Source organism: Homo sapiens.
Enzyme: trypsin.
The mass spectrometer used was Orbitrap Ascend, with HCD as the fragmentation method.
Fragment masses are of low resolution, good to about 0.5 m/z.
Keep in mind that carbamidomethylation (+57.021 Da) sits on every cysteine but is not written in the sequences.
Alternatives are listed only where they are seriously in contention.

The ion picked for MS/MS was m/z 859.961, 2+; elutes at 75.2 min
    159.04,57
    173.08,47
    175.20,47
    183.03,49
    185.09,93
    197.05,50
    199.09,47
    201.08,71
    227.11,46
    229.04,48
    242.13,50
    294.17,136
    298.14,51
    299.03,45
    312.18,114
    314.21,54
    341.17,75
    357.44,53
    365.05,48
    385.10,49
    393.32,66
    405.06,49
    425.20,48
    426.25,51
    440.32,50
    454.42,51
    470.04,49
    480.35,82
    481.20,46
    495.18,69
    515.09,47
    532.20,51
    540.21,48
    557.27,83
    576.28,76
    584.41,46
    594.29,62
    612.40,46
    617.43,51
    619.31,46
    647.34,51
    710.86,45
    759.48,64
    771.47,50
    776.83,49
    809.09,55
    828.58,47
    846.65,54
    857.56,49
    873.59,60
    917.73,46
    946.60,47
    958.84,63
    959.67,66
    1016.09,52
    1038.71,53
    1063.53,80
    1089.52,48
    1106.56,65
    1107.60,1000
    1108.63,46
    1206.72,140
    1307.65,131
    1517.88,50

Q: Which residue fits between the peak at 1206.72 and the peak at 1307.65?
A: Gap 100.93: threonine (T), residue mass 101.05.

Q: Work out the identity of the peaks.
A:
- 532.20: y4
- 619.31: y5 +S
- 440.32: y7++ +FL
- 1107.60: y9 +PM
- 1206.72: y10 +V
- 1307.65: y11 +T
- 710.86: y12++ +L
- 759.48: y13++ +P
- 612.40: b6
- 1089.52: y9-H2O
- 495.18: b5-H2O
- 594.29: b6-H2O
- 584.41: a6
- 185.09: y1 or b2-NH3
- 1108.63: y9 iso1

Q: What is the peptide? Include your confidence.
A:
  NSPLTVPMFLSLFSR(+10): confident, 99%

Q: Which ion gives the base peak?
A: What appears at m/z 1107.60 is y9, namely the last 9 residues (PMFLSLFSR), charge 1+.

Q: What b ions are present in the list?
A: b6.

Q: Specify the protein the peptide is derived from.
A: Myb-binding protein 1A (MYBBP1A, Q9BQG0), residues 990 to 1004.

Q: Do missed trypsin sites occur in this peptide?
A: The peptide contains none.